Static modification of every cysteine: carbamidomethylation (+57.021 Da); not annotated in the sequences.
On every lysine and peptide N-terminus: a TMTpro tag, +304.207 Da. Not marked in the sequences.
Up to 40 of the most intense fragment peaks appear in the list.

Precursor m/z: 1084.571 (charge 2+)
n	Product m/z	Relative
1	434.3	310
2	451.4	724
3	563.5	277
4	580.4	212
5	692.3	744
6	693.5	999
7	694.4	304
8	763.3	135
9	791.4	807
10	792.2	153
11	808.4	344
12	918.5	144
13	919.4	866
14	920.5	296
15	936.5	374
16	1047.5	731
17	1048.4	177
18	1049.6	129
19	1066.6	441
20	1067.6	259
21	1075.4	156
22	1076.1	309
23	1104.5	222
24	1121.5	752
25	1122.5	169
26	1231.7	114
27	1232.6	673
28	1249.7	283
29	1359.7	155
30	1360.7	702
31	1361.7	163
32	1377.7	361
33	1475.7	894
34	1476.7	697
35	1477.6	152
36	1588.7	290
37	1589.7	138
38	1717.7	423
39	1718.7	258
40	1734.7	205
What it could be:
1) EEEVQQGQQDLEK [99%]
PTMs: only the fixed ones
Formula: C79[13C]14H152N20[15N]4O34
Explained intensity: 87%
Cleavages seen: 11 of 12
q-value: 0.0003
Source protein: A-kinase anchor protein 13 (AKAP13, Q12802)
Protein's organism: Homo sapiens
Order taken from the database: none
Peaks accounted for:
* 693.5 = y3
* 1475.7 = b10
* 919.4 = b5
* 791.4 = b4
* 1121.5 = y7
* 692.3 = b3
* 1047.5 = b6
* 451.4 = y1
* 1360.7 = b9
* 1232.6 = b8
* 1717.7 = b12
* 936.5 = y5
* 1377.7 = y9
* 808.4 = y4
* 434.3 = b1
* 694.4 = y3 iso1
* 920.5 = b5 iso1
* 1588.7 = b11
* 1249.7 = y8
* 563.5 = b2 or y2-NH3
* 1718.7 = b12 iso1
* 1104.5 = b7
* 580.4 = y2
* 1734.7 = y12
* 1048.4 = b6 iso1
* 1122.5 = y7 iso1
* 1361.7 = b9 iso1
* 1075.4 = prec-H2O²⁺
* 1359.7 = y9-H2O
* 792.2 = b4 iso1
* 918.5 = y5-H2O
* 1589.7 = b11 iso1
* 763.3 = a4
* 1231.7 = y8-H2O

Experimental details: Sampled organism(s): Homo sapiens. Sample conditions: strain: HEK293; material: streptavidin pulldown of cell lysate; extract: biotinylated proteins (BASU proximity labelling, streptavidin enrichment); mixed conditions: ZIKV sfRNA-BoxB or control RNA motif, Zika virus or mock infection. Digestion protease: trypsin. Precursors were fragmented using CID; instrument: Q Exactive HF. Fragments were measured at unit resolution, so match them within 0.5 m/z.